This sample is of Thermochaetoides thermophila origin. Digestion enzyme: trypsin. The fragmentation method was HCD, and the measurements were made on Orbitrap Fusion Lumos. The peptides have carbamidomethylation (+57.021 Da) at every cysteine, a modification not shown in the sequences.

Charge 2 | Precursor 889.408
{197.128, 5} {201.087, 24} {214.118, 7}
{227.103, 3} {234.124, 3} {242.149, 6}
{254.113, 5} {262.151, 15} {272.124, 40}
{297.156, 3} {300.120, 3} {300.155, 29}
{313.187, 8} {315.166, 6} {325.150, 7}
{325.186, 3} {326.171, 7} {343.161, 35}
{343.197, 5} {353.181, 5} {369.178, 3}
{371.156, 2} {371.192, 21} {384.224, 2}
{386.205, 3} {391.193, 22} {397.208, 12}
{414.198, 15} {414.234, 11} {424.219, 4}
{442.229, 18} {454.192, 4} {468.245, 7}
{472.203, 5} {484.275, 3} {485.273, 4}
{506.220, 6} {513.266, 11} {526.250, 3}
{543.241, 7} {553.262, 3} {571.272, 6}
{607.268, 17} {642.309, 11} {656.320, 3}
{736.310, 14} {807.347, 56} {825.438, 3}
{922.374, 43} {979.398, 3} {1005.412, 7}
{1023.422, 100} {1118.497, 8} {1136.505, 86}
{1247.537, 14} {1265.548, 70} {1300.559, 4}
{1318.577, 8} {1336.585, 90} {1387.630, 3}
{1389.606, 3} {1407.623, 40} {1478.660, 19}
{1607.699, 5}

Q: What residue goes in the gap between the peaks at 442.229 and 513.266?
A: For a gap of 71.037, the match is alanine (A), with residue mass 71.037.

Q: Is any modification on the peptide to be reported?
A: No.

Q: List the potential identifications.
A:
1) VAEAAAELTDAETDESR (confidence 99%)

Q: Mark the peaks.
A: 262.151: y(2) | 391.193: y(3) | 506.220: y(4) | 607.268: y(5) | 736.310: y(6) | 807.347: y(7) | 922.374: y(8) | 1023.422: y(9) | 1136.505: y(10) | 1265.548: y(11) | 1336.585: y(12) | 1407.623: y(13) | 1478.660: y(14) | 1607.699: y(15) | 300.155: b(3) | 371.192: b(4) | 442.229: b(5) | 513.266: b(6) | 642.309: b(7) | 1387.630: b(14) | 1005.412: y(9)-H2O | 1118.497: y(10)-H2O | 1247.537: y(11)-H2O | 1318.577: y(12)-H2O | 1389.606: y(13)-H2O | 353.181: b(4)-H2O | 424.219: b(5)-H2O | 343.197: a(4) | 414.234: a(5) | 485.273: a(6) | 201.087: AE internal | 214.118: AAA internal | 254.113: AEA-H2O internal | 272.124: AEA internal | 343.161: AEAA internal

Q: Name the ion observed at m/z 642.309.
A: At m/z 642.309 the ion is b(7), which denotes the first 7 residues (VAEAAAE), charge 1+.

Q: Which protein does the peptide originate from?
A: Sensitive to high expression protein 9, mitochondrial (CTHT_0037090, G0S7P7, Chaetomium thermophilum), residues 306 to 322.

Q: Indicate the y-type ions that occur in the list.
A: y2, y3, y4, y5, y6, y7, y8, y9, y10, y11, y12, y13, y14 and y15.